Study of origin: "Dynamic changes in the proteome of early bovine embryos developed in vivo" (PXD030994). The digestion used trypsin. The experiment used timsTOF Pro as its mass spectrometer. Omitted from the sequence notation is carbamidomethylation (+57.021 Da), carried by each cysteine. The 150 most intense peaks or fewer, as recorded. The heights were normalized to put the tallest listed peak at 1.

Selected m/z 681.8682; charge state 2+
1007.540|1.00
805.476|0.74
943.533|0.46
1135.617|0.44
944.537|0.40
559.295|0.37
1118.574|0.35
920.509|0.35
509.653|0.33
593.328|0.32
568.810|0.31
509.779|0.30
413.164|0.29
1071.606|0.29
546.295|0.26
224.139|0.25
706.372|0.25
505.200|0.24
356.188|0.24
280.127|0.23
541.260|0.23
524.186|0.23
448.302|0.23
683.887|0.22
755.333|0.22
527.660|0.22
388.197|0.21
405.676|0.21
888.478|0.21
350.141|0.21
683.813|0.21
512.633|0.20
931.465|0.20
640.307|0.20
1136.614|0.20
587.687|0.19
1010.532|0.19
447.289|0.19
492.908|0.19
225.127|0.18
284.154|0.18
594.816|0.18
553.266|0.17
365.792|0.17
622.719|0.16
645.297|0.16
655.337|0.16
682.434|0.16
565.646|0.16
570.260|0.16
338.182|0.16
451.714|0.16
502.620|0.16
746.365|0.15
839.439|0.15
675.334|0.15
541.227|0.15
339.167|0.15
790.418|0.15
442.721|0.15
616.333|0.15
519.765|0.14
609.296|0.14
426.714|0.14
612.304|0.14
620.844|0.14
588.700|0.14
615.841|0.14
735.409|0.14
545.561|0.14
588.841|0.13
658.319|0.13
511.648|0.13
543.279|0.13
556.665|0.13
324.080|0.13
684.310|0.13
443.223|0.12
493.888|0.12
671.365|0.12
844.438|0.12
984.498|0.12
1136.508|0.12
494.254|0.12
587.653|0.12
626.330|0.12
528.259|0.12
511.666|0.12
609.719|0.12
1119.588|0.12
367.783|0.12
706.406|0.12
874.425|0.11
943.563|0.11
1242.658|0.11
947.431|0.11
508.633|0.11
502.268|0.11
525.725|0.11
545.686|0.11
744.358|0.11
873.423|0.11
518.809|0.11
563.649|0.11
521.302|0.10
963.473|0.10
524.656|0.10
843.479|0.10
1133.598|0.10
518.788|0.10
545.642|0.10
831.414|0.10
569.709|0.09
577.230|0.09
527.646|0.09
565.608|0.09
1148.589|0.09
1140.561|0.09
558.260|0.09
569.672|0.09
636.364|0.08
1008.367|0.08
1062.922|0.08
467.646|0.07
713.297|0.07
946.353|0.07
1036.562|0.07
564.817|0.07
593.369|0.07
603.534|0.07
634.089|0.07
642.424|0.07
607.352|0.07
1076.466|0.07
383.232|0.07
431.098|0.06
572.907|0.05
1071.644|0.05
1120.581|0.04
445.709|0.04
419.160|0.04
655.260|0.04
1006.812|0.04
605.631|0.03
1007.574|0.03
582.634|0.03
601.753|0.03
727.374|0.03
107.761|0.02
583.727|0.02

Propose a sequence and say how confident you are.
{"NLQSDVLM(+15.99)TVVK": 0.99}

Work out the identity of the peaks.
y9+ = 1007.540; y7+ = 805.476; y9-CH4SO+ = 943.533; y10+ = 1135.617; y9-CH4SO+ isotope = 944.537; y10-H2O++ = 559.295; y10-NH3+ = 1118.574; y8+ = 920.509; y5+ = 593.328; b3+ = 356.188; y10+ isotope = 1136.614; b3-H2O+ = 338.182; b5-NH3+ = 541.227; b3-NH3+ = 339.167; y11-NH3++ = 616.333; y11-H2O++ = 615.841; y6+ = 706.406

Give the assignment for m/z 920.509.
The peak at m/z 920.509 belongs to y8+, i.e. the last 8 residues (DVLMTVVK), charge 1+.